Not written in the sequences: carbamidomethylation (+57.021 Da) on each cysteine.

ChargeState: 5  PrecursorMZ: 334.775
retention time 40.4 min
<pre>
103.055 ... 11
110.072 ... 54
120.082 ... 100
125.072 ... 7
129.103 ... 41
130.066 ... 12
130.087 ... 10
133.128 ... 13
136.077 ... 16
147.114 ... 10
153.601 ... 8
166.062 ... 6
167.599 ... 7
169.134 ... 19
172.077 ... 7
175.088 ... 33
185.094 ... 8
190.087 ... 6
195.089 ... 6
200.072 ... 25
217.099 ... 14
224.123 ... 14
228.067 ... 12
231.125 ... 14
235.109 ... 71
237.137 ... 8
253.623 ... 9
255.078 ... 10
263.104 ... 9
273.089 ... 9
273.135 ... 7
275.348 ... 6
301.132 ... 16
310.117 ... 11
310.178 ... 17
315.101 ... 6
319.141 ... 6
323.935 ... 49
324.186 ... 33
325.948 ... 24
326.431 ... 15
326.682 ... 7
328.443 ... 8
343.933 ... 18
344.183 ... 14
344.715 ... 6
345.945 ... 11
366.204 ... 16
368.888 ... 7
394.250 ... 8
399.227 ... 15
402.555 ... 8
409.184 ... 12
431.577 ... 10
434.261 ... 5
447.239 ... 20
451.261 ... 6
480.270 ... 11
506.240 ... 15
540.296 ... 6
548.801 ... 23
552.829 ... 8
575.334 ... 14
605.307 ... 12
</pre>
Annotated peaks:
m/z 110.072: imm. H
m/z 120.082: imm. F
m/z 129.103: y1-H2O
m/z 130.087: y1-NH3
m/z 136.077: imm. Y
m/z 147.114: y1
m/z 195.089: int HG
m/z 224.123: y3++
m/z 235.109: a2
m/z 237.137: int VH
m/z 263.104: b2
m/z 273.135: int HY-CO
m/z 301.132: int HY
m/z 310.117: int HGD
m/z 310.178: y2
m/z 344.715: y5++
m/z 366.204: y9+++
m/z 394.250: y6++
m/z 399.227: y10+++
m/z 409.184: int VHGD
m/z 431.577: y11+++
m/z 447.239: y3
m/z 480.270: y8++
m/z 506.240: int PVHGD
m/z 540.296: y9-NH3++
m/z 548.801: y9++
m/z 575.334: y4
m/z 605.307: int PVHGDV
Putative peptide: DFDPVHGDVIKHYK (prob. 0.99)
PTMs: none
Molecular formula: C77H112N20O22
Monoisotopic mass: 1668.8260 Da
Intensity explained: 55%
Order taken from the database: D1-F2, G7-D8

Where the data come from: The sample was obtained from Homo sapiens. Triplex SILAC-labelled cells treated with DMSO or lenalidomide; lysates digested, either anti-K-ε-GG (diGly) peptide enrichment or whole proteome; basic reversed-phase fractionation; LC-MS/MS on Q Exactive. Protease: trypsin. Precursors were fragmented using HCD.